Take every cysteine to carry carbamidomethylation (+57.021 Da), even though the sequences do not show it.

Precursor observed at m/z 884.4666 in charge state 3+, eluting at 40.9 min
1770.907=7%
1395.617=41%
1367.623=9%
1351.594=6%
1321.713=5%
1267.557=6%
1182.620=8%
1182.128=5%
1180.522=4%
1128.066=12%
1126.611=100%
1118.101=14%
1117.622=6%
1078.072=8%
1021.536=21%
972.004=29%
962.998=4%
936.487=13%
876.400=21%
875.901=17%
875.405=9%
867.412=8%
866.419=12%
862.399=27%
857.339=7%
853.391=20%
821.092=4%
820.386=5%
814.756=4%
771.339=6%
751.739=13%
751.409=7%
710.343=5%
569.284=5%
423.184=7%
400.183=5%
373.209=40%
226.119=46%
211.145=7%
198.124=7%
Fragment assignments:
ion	m/z
y10+	1321.713
y14+	1770.907
y15++	936.487
y16++	972.004
y17++	1021.536
y18++	1078.072
y19++	1126.611
b4+	400.183
y16-H2O++	962.998
y19-NH3++	1118.101
y20-NH3++	1182.128
y20-NH3++ isotope	1182.620
Possible peptides:
#1 SSPQPLVATPSQHHQQQQQQIKR (confidence 90%)
Monoisotopic mass: 2650.3688 Da; Share of listed intensity explained: 38%; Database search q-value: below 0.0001; From protein: CXXC-type zinc finger protein 1 (CXXC1, Q9P0U4)

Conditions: Sample from Homo sapiens. The digest was prepared with trypsin. Mass spectrometer Q Exactive HF, fragmentation HCD.